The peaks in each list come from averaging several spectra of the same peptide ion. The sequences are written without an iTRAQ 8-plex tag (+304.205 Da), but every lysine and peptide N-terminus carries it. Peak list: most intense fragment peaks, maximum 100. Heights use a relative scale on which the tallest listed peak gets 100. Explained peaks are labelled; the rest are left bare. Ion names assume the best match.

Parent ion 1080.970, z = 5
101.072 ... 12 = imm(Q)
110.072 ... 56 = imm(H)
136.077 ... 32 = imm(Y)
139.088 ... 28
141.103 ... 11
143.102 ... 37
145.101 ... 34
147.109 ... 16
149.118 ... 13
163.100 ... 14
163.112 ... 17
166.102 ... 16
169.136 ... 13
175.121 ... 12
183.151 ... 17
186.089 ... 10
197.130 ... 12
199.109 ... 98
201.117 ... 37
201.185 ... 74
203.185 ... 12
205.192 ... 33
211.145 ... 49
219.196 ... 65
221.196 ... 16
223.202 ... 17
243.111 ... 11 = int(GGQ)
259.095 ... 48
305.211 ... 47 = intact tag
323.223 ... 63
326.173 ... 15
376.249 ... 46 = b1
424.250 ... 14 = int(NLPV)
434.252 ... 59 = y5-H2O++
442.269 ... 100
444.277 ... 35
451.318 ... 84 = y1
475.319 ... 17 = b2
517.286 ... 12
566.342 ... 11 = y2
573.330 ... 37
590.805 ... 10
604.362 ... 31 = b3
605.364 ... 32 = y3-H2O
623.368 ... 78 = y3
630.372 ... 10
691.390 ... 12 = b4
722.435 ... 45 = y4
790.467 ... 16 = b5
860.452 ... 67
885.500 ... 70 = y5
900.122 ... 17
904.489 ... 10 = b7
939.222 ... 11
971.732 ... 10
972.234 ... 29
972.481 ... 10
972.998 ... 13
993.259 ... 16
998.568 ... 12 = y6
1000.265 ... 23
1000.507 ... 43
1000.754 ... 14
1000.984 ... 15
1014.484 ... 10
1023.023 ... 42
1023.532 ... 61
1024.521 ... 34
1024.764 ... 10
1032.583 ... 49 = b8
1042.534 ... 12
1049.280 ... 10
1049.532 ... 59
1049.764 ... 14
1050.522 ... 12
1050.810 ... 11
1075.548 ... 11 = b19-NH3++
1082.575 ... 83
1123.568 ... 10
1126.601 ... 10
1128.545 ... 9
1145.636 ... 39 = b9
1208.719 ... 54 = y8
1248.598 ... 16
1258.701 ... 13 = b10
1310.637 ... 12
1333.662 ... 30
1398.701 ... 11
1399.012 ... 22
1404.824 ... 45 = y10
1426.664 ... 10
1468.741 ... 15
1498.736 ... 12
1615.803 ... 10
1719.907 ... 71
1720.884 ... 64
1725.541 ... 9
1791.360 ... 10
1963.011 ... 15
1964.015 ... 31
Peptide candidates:
* AVESVGGQLLITADHGNAEQMRDPATGQAHTAHTNLPVPLIYVGDK [90%]
Formula: C221[13C]14H379N67[15N]2O74S
Intensity explained: 31%
From protein: 2,3-bisphosphoglycerate-independent phosphoglycerate mutase (gpmI, P37689)
Organism: Escherichia coli

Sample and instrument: Origin (species): Escherichia coli. MS2 fragmentation method: HCD.